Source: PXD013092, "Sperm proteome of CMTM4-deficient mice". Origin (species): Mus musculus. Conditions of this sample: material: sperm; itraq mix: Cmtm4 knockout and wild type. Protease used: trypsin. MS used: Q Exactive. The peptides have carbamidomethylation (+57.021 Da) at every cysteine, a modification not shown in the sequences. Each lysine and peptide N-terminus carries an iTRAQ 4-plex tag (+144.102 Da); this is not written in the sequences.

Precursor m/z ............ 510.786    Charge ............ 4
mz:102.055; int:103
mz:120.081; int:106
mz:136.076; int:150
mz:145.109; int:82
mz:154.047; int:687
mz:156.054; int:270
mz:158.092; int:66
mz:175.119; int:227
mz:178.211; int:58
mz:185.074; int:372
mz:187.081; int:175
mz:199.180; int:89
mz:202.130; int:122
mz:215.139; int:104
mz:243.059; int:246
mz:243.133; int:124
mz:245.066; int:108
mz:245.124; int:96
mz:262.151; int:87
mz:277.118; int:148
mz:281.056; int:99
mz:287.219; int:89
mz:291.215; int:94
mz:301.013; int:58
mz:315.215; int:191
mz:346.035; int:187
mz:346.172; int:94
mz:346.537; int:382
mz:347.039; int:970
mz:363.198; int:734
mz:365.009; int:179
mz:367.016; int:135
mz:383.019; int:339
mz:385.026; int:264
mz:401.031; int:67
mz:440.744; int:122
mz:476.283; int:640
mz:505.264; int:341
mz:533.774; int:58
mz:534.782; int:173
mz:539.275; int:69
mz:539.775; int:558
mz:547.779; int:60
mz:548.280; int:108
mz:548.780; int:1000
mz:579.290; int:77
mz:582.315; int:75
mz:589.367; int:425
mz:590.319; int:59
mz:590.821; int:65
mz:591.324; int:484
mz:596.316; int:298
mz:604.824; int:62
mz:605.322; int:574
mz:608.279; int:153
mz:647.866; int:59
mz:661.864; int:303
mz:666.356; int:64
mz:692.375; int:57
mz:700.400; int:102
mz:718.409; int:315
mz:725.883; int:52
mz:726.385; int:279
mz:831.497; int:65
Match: GFGSDKESILELITSR
Estimated confidence: secure
Monoisotopic mass: 2039.1143 Da
Order not shown by the fragments: F2-D5
Annotated peaks: imm(E) = 102.06, imm(F) = 120.08, cleaved tag = 145.11, y1-17 = 158.09, y1 = 175.12, b1 = 202.13, IT internal = 215.14, LE internal = 243.13, y2-17 = 245.12, y2 = 262.15, y3-17 = 346.17, y3 = 363.20, b6^2 = 440.74, y4 = 476.28, b7^2 = 505.26, b8-18^2 = 539.78, b8^2 = 548.78, y5 = 589.37, b9-18^2 = 596.32, b9^2 = 605.32, b5 = 608.28, b10^2 = 661.86, y6-18 = 700.40, y6 = 718.41, b11^2 = 726.39, y7 = 831.50